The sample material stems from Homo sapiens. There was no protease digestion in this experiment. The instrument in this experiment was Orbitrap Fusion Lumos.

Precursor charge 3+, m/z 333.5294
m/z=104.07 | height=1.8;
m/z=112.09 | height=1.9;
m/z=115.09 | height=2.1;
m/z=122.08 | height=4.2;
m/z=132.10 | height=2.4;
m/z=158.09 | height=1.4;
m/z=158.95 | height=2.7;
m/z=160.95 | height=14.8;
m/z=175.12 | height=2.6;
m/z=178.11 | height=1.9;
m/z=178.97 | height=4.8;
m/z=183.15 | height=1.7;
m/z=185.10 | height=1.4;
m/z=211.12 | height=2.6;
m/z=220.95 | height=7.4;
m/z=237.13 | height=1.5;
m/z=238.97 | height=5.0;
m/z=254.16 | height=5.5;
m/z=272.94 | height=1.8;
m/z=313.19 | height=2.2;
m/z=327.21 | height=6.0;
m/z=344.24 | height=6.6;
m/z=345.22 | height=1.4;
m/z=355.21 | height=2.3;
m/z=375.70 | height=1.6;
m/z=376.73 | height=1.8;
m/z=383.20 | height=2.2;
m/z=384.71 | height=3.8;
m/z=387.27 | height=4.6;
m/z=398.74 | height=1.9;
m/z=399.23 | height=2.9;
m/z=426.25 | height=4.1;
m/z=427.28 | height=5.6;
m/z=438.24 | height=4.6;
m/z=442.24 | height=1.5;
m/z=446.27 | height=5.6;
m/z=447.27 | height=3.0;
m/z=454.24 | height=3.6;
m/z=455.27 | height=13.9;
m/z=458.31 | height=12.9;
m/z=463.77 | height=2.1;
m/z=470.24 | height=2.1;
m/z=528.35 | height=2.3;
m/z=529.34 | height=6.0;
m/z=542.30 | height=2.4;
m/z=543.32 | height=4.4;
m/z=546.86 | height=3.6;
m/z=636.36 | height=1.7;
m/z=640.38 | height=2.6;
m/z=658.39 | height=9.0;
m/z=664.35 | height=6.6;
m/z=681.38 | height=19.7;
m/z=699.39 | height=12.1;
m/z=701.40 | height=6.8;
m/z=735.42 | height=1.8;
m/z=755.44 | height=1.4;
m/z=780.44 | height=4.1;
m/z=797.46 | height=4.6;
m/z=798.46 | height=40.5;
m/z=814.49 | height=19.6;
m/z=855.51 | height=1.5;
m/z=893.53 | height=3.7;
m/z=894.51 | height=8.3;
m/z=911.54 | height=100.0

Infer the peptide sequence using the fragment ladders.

Precursor m/z 333.5294 at 3+ works out to 997.566 Da neutral mass.

The y series is read from the C-terminus and starts from water plus a proton (19.018):
y1 132.10: +113.08 = L/I
y3 387.27: +255.17 = possibly R + V (order not shown)
y4 458.31: +71.04 = A
y5 529.34: +71.03 = A
y6 658.39: +129.05 = E
y7 814.49: +156.10 = R
y8 911.54: +97.05 = P
From: last y ion; to: whole peptide (MH+); difference: 87.03 = S

From these steps alone: SPREAA<gap 255.17>L. Leu and Ile weigh the same, so both are written L.

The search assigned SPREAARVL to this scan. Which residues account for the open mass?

255.17: RV, 255.170 by calculation
Whole peptide: calculated 997.567 Da, measured 997.566.

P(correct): 0.99
Marked peaks:
- R-NH3 immonium, 112.09
- y1, 132.10
- int PR, 254.16
- int ARV, 327.21
- b7-H2O 2+, 375.70
- int PRE, 383.20
- b7 2+, 384.71
- y3, 387.27
- y7-H2O 2+, 398.74
- y7-NH3 2+, 399.23
- a4, 442.24
- y8-H2O 2+, 447.27
- int PREA, 454.24
- y4, 458.31
- b4, 470.24
- y5, 529.34
- y6-H2O, 640.38
- y6, 658.39
- int PREAAR, 681.38
- y7-NH3, 797.46
- y7, 814.49
- y8-H2O, 893.53
- y8-NH3, 894.51
- y8, 911.54